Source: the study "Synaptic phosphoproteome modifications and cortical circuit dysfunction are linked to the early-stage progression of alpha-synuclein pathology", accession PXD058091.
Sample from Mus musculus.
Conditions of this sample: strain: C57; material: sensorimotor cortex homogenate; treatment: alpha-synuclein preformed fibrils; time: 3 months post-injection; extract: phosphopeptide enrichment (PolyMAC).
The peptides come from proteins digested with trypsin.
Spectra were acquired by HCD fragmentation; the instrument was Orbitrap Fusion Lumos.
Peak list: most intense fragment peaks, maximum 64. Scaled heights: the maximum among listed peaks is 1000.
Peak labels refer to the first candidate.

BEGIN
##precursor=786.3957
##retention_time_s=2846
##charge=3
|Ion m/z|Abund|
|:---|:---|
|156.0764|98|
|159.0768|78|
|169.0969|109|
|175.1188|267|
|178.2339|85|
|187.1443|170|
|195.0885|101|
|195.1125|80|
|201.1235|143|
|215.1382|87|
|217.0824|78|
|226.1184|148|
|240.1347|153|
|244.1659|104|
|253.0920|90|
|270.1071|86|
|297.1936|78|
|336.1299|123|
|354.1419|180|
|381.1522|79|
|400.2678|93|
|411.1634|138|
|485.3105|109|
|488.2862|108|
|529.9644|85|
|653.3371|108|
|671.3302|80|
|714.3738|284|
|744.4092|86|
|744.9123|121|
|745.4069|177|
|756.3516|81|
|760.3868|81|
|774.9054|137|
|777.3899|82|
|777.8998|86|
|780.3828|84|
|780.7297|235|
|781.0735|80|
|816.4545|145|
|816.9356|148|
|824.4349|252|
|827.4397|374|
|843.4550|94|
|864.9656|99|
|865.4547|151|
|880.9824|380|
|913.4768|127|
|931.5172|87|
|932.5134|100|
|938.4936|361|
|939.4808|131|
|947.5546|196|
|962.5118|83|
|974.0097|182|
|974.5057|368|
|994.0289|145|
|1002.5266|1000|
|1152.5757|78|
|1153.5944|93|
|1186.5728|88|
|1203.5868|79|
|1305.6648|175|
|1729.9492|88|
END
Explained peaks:
- 175.1188: y1
- 195.0885: internal HG
- 195.1125: internal PP
- 201.1235: internal SL
- 217.0824: b2
- 253.0920: internal DH
- 336.1299: b3-H2O
- 354.1419: b3
- 381.1522: internal DHGA
- 411.1634: b4
- 653.3371: y13^2+
- 714.3738: y21^3+
- 774.9054: y15^2+
- 780.3828: p-H2O^3+
- 780.7297: p-NH3^3+
- 824.4349: y16^2+
- 827.4397: y9
- 880.9824: y17^2+
- 938.4936: y18^2+
- 974.0097: y19^2+
- 974.5057: y10
- 1002.5266: y20^2+
- 1305.6648: y13
Peptide: TDHGADIVSRPPHFPGGPSLGSR (prob. 99%)
Modifications: none | Molecular formula: C102H157N33O32 | Precursor error: -0.8 ppm | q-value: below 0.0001 | Organism: Mus musculus